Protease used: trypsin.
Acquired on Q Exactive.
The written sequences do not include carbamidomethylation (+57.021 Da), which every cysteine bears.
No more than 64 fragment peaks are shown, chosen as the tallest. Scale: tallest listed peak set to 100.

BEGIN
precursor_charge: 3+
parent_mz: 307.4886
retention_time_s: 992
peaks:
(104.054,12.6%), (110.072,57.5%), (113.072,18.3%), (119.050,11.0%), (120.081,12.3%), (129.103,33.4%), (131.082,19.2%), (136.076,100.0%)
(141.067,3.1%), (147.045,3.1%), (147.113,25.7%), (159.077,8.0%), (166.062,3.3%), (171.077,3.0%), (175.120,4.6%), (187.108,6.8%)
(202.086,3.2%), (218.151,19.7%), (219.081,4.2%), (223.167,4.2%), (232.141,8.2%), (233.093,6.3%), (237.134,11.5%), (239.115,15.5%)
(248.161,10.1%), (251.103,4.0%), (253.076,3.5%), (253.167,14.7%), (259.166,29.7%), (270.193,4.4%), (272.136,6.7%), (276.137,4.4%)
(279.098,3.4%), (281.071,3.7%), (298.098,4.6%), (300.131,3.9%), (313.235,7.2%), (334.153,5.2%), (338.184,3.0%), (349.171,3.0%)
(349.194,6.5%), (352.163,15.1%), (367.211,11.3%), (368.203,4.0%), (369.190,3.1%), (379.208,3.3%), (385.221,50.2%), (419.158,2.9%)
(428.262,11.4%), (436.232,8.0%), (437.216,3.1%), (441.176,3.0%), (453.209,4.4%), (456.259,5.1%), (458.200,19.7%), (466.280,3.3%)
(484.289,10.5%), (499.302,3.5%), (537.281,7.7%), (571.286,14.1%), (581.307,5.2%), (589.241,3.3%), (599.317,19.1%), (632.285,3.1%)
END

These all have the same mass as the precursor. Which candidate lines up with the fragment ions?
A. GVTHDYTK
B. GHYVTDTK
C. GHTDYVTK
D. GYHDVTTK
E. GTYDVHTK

E: GTYDVHTK.

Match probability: 99%
Peaks accounted for:
m/z 110.072: Imm-H
m/z 129.103: y1-H2O
m/z 131.082: a2
m/z 136.076: Imm-Y
m/z 141.067: b2-H2O
m/z 147.113: y1
m/z 159.077: b2
m/z 237.134: internal VH
m/z 239.115: internal HT
m/z 248.161: y2
m/z 251.103: internal YD-CO
m/z 279.098: internal YD
m/z 338.184: internal VHT
m/z 352.163: internal DVH
m/z 367.211: y3-H2O
m/z 385.221: y3
m/z 419.158: b4-H2O
m/z 453.209: internal DVHT
m/z 466.280: y4-H2O
m/z 484.289: y4
m/z 581.307: y5-H2O
m/z 599.317: y5